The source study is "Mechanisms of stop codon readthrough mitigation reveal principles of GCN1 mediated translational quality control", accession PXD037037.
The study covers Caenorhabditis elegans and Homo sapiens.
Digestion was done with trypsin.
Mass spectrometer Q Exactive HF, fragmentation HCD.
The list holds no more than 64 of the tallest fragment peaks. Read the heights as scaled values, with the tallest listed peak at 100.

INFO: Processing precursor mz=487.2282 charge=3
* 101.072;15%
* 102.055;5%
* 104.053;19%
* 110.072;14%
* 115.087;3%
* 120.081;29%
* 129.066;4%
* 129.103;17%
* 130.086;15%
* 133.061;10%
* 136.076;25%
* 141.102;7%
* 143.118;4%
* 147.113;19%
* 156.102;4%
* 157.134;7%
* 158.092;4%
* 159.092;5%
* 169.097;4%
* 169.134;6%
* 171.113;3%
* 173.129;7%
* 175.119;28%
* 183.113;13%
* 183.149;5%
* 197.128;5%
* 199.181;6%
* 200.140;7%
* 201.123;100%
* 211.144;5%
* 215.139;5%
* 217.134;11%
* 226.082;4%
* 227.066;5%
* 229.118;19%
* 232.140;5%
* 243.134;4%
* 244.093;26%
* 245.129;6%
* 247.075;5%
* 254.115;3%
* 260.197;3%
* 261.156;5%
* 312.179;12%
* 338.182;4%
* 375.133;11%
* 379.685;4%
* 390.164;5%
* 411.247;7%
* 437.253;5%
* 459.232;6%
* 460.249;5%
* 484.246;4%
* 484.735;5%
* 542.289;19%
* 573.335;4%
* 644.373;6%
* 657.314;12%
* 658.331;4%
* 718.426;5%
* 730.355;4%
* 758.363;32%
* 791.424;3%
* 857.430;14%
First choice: DLMDQVTDMVHR
How sure: very strong
PTMs: none; Formula: C59H98N18O21S2; Error: +2.2 ppm; Backbone bonds with an ion: 8 of 11; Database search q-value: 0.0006; Taxon: Caenorhabditis elegans; Order not shown by the fragments: D1-L2, M3-Q5
Fragment matches:
m/z 101.072: Imm-Q
m/z 104.053: Imm-M
m/z 110.072: Imm-H
m/z 158.092: y1-NH3
m/z 175.119: y1
m/z 201.123: a2
m/z 229.118: b2
m/z 244.093: int(DQ)
m/z 247.075: int(MD)
m/z 312.179: y2
m/z 375.133: int(MDQ)
m/z 379.685: y6++
m/z 411.247: y3
m/z 484.246: y8-H2O++
m/z 484.735: y8-NH3++
m/z 542.289: y4
m/z 657.314: y5
m/z 758.363: y6
m/z 857.430: y7